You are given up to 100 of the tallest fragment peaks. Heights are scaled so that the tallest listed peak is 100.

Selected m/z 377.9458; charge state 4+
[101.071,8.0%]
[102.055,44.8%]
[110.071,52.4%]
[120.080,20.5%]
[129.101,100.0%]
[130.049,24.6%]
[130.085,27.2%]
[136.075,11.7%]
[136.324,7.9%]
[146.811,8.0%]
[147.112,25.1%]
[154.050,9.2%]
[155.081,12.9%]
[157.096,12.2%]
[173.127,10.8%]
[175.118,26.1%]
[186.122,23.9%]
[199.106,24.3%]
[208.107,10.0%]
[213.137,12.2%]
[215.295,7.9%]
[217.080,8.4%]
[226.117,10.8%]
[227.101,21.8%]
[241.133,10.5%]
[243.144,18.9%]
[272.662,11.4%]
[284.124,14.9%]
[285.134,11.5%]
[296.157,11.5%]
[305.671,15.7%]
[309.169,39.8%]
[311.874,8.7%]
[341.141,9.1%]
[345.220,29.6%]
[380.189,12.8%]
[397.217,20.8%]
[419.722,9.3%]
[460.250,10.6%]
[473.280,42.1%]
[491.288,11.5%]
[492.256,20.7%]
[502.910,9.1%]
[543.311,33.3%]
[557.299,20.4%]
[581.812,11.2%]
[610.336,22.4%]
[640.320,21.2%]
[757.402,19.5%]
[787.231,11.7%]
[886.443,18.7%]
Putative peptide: KNPGEPEFHQAVR [0.99]
Mods: none
Calculated monoisotopic mass: 1507.7532 Da
Mass error: +0.6 ppm
Bonds covered: 9 of 12
Protein match: Glutamate dehydrogenase (gdhA, A0ABX6JDH0)
Protein positions: 14-26
Labelled peaks: 101.07 = Imm-Q; 102.06 = Imm-E; 110.07 = Imm-H; 120.08 = Imm-F; 175.12 = y1; 226.12 = b2-17; 243.14 = b2; 284.12 = internal-PGE; 296.16 = y7^3+; 305.67 = y5^2+; 345.22 = y3; 380.19 = b4-17; 397.22 = b4; 473.28 = y4; 492.26 = y8^2+; 610.34 = y5; 757.40 = y6; 886.44 = y7

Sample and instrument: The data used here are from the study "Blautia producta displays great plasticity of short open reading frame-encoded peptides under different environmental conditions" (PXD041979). The sample was obtained from Blautia producta ATCC 27340 = DSM 2950. Sample conditions: strain: DSM 2950; genome: CP039126; material: cells; time: exponential phase; medium: YCFA; extract: low-molecular-weight fraction, basic depletion (ACN/TEAB). The protease used was trypsin. Peptide fragmentation: HCD.